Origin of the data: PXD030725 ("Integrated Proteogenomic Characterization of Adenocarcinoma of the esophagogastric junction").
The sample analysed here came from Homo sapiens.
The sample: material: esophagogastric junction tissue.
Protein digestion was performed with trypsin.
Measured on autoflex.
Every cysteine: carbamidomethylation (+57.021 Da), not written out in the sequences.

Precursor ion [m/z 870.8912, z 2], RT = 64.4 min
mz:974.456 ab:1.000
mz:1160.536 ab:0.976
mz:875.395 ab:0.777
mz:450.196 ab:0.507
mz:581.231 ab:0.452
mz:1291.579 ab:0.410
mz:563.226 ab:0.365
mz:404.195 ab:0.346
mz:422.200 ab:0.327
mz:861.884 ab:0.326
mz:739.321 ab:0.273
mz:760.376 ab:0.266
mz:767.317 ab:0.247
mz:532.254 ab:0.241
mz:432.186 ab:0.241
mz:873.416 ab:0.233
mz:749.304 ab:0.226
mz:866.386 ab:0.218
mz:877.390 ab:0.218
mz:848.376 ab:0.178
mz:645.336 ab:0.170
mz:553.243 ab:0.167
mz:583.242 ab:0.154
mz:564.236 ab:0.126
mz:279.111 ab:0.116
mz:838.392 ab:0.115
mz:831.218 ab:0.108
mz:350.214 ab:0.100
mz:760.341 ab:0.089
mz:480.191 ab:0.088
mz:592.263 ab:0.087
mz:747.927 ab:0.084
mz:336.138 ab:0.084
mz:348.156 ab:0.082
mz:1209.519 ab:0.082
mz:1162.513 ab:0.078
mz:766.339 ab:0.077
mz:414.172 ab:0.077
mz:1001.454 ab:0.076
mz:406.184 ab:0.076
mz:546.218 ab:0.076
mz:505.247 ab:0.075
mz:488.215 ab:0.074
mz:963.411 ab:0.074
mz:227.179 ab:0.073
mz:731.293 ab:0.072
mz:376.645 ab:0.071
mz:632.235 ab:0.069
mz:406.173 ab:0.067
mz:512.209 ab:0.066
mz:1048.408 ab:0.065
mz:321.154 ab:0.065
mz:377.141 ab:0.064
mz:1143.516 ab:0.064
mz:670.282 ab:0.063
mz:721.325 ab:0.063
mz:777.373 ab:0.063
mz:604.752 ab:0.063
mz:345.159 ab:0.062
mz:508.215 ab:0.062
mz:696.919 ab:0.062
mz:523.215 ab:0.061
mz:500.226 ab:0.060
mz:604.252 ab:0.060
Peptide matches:
#1 TGSGFMWVDDIQCPK, 99%
Modifications: only the fixed ones; Calculated mass: 1739.7647 Da; Precursor mass error: +1.8 ppm; Matched intensity: 69%; Cleavages seen: 7 of 14; Source protein: Scavenger receptor cysteine-rich type 1 protein M160 (CD163L1, Q9NR16); Protein positions: 1200-1214; Organism: Homo sapiens; Measured neutral mass: 1739.768 Da; Stretches of unproven order: T1-F5, C13-K15
Fragment matches:
336.138 → internal GFM
404.195 → y3
422.200 → a5
432.186 → b5-H2O
450.196 → b5
532.254 → y4
553.243 → a6
563.226 → b6-H2O
581.231 → b6
645.336 → y5
739.321 → y12-H2O^2
749.304 → b7-H2O
767.317 → b7
838.392 → a8
848.376 → b8-H2O
861.884 → precursor-H2O^2
866.386 → b8
875.395 → y7
963.411 → b9-H2O
974.456 → y8
1143.516 → y9-NH3
1160.536 → y9
1209.519 → b11
1291.579 → y10